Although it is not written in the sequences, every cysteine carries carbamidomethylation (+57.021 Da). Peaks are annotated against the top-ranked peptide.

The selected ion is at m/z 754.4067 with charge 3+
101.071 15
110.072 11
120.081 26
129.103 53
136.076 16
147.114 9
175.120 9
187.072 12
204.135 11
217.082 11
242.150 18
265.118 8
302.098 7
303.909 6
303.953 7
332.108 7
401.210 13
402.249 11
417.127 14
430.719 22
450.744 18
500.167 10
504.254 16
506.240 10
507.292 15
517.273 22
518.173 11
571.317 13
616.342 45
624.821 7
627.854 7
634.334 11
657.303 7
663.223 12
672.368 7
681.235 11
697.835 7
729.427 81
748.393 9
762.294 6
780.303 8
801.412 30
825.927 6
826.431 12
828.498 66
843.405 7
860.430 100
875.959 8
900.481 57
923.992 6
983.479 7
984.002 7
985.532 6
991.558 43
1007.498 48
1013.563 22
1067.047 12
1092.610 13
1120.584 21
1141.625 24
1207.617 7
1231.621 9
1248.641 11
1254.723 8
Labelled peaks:
147.114  y1
204.135  y2
506.240  y5
634.334  y6
860.430  y8
430.719  y8²⁺
1007.498  y9
504.254  y9²⁺
1120.584  y10
1248.641  y11
624.821  y11²⁺
923.992  y17²⁺
1067.047  y20²⁺
672.368  b7
801.412  b8
401.210  b8²⁺
900.481  b9
450.744  b9²⁺
1013.563  b10
507.292  b10²⁺
1141.625  b11
571.317  b11²⁺
627.854  b12²⁺
129.103  y1-H2O
843.405  y8-NH3
1231.621  y11-NH3
748.393  precursor-H2O³⁺
242.150  internal-IQ
657.303  internal-PEKGNM
101.071  imm Q
120.081  imm F
Sequence: KSQASGIEVIQLFPEKGNMGK (prob. 99%)
Formula: C99H165N27O31S; Bond coverage: 13 of 20; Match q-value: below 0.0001; Organism: Mus musculus
Likely interfering peptide: ADDDTYVIVDNLR, 2+, precursor 754.86. Ions: y1 175.120, b2 187.072, b3 302.098, y3 402.249, b4 417.127, y4 517.273, b5 518.173, y5 616.342, b6 681.235, y6 729.427, b7 780.303, y7 828.498, y8 991.558, y9 1092.610

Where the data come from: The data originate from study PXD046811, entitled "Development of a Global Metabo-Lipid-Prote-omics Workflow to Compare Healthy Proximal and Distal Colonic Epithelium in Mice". This sample is of Mus musculus origin. Conditions of this sample: genotype: wild type; health: healthy. Digestion was done with trypsin. Note that the data were acquired on Q Exactive HF-X with HCD fragmentation.